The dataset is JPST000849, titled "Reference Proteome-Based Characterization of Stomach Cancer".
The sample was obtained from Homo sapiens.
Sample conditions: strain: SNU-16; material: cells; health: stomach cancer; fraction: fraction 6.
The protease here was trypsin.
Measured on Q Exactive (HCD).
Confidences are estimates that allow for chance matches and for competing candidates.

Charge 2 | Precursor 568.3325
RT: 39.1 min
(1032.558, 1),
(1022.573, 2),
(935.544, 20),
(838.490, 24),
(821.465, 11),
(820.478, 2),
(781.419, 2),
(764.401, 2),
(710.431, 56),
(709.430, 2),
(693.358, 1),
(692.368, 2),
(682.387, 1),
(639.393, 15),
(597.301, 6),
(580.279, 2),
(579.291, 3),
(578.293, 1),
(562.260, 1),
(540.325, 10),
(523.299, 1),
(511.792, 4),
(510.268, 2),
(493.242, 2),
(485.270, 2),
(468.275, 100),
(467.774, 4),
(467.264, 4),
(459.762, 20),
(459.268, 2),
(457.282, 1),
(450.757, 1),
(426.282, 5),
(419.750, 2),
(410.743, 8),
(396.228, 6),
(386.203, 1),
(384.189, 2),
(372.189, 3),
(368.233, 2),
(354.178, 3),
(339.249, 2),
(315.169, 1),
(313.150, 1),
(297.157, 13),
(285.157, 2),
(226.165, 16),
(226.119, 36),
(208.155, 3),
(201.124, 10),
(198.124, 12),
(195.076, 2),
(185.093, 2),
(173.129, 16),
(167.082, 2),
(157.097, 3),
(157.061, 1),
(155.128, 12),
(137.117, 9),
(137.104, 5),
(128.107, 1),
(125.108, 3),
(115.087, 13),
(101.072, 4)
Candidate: LSPQAVNSIAK(+8.01) (99%)
Modifications: a heavy SILAC label on K11 | Calculated monoisotopic mass: 1134.6488 Da | Mass error: +1.4 ppm | Bonds covered: 10 of 10 | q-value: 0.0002 | Source protein: Sorcin (SRI, P30626) | Position in protein: 136-146
Peaks accounted for: 155.128 -> y1, 226.165 -> y2, 339.249 -> y3, 426.282 -> y4, 540.325 -> y5, 639.393 -> y6, 710.431 -> y7, 838.490 -> y8, 419.750 -> y8^2, 935.544 -> y9, 468.275 -> y9^2, 1022.573 -> y10, 511.792 -> y10^2, 201.124 -> b2, 137.117 -> y1-H2O, 208.155 -> y2-H2O, 523.299 -> y5-NH3, 820.478 -> y8-H2O, 821.465 -> y8-NH3, 410.743 -> y8-H2O^2, 459.268 -> y9-H2O^2, 459.762 -> y9-NH3^2, 693.358 -> b7-NH3, 173.129 -> a2, 157.097 -> int(SP-CO), 167.082 -> int(SP-H2O), 185.093 -> int(SP), 198.124 -> int(PQ-CO), 226.119 -> int(PQ), 285.157 -> int(AVN), 297.157 -> int(PQA), 313.150 -> int(SPQ), 315.169 -> int(NSI), 372.189 -> int(AVNS), 384.189 -> int(SPQA), 386.203 -> int(NSIA), 396.228 -> int(PQAV), 510.268 -> int(PQAVN), 597.301 -> int(PQAVNS), 101.072 -> immonium Q